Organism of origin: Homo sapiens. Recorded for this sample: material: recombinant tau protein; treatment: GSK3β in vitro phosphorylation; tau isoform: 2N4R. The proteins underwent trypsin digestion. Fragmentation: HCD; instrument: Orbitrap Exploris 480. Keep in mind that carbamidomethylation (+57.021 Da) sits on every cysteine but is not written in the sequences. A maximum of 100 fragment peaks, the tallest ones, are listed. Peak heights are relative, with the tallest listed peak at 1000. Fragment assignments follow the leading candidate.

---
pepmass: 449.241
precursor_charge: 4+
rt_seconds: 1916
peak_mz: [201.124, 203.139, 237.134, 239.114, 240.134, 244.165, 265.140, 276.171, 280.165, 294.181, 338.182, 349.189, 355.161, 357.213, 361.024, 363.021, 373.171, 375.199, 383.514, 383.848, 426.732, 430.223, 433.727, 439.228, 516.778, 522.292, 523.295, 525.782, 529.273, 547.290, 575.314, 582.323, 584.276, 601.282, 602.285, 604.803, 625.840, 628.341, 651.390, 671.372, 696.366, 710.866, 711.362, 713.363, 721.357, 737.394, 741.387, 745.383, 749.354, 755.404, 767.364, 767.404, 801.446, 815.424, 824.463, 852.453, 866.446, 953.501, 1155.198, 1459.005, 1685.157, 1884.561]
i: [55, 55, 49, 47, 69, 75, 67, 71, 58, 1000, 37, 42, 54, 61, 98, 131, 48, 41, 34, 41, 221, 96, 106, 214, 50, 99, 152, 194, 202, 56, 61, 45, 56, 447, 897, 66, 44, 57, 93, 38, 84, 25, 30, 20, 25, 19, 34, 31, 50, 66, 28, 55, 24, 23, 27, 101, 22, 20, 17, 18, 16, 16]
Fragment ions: y4 375.20; y6 529.27; y6++ 265.14; y7 628.34; y9 866.45; y9++ 433.73; y11++ 547.29; y12++ 604.80; b8 815.42; b16++ 767.40
Best candidate: SKIGSLDNITHVPGGGNK (probable, 90%)
Elemental formula: C76H128N24O26; Calculated monoisotopic mass: 1792.9432 Da; Matched intensity: 11%; Backbone bonds with an ion: 8 of 17; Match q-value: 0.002; Protein match: Microtubule-associated protein tau (MAPT, P10636); Location: 669-686; Observed mass: 1792.935 Da; Specificity: one end was not made by the enzyme; Order taken from the database: S1-L6, T10-H11, P13-G14, N17-K18